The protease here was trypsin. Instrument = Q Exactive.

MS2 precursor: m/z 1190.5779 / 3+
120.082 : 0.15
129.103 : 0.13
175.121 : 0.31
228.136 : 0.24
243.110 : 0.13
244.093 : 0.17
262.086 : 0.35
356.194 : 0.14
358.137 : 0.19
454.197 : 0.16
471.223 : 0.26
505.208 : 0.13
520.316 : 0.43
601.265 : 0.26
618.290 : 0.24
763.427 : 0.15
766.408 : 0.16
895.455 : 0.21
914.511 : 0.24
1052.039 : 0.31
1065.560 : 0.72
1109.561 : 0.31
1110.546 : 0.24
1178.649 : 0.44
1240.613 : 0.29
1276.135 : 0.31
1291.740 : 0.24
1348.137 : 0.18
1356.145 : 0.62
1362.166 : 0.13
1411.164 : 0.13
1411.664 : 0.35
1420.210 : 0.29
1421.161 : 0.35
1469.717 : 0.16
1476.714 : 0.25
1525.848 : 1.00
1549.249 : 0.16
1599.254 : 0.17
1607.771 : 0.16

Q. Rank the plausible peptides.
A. LNQDFLQC[Carbamidomethyl]AVYDC[Carbamidomethyl]DSSKPHLIGIEYIVSER
Confidence: firm

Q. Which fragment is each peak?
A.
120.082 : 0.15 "imm F"
129.103 : 0.13 "?"
175.121 : 0.31 "y1+"
228.136 : 0.24 "b2+"
243.110 : 0.13 "int. NQ"
244.093 : 0.17 "int. QD"
262.086 : 0.35 "?"
356.194 : 0.14 "b3+"
358.137 : 0.19 "int. NQD"
454.197 : 0.16 "b4-NH3+"
471.223 : 0.26 "b4+"
505.208 : 0.13 "int. NQDF"
520.316 : 0.43 "?"
601.265 : 0.26 "b5-NH3+"
618.290 : 0.24 "b5+"
763.427 : 0.15 "y13++"
766.408 : 0.16 "y6+"
895.455 : 0.21 "y7+"
914.511 : 0.24 "y16++"
1052.039 : 0.31 "y18++"
1065.560 : 0.72 "y9+"
1109.561 : 0.31 "y19++"
1110.546 : 0.24 "?"
1178.649 : 0.44 "y10+"
1240.613 : 0.29 "y21++"
1276.135 : 0.31 "y22++"
1291.740 : 0.24 "y11+"
1348.137 : 0.18 "?"
1356.145 : 0.62 "y23++"
1362.166 : 0.13 "?"
1411.164 : 0.13 "y24-H2O++"
1411.664 : 0.35 "y24-NH3++"
1420.210 : 0.29 "?"
1421.161 : 0.35 "?"
1469.717 : 0.16 "?"
1476.714 : 0.25 "y25++"
1525.848 : 1.00 "y13+"
1549.249 : 0.16 "?"
1599.254 : 0.17 "y27-NH3++"
1607.771 : 0.16 "y27++"

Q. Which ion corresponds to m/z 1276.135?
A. Ion y22++ is the peak at m/z 1276.135: the last 22 residues (AVYDCDSSKPHLIGIEYIVSER), charge 2+.

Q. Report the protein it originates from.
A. Oil body-associated protein 2A (OBAP2A, Q941A4), residues 76 to 105; the same sequence is also encoded elsewhere (other genes: 1).

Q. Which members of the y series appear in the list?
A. y1, y6, y7, y9, y10, y11, y13, y16, y18, y19, y21, y22, y23, y25 and y27.